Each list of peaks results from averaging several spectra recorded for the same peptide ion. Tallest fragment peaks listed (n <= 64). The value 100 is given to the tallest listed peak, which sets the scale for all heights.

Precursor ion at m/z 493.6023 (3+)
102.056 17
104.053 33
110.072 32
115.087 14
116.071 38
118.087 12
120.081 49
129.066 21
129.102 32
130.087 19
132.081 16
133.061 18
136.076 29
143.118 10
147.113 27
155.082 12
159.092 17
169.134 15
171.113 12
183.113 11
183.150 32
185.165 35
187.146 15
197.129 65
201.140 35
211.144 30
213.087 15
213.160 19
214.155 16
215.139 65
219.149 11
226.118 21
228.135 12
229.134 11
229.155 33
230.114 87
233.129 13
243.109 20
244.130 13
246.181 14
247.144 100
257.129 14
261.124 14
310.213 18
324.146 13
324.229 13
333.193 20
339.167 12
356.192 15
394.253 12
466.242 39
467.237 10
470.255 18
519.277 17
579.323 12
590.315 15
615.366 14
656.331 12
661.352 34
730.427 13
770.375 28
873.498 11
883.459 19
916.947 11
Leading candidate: LTLVPYMAASGEVK
Reliability: 90%
Other contenders: n/a
Elemental formula: C67H111N15O20S; Protein match: CTP synthase (pyrG, P0A7E5); Position in protein: 174-187; Order taken from the database: L1-T2, L3-M7, S10-E12
Annotated peaks:
mz,ion
102.06,immonium E
104.05,immonium M
129.10,y1-H2O
130.09,y1-NH3
136.08,immonium Y
147.11,y1
187.15,a2
197.13,b2-H2O
215.14,b2
229.16,y2-NH3
230.11,AAS internal
246.18,y2
310.21,b3-H2O
519.28,y5
590.32,y6
661.35,y7

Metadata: Species sampled: Escherichia coli. Precursor fragmentation: HCD.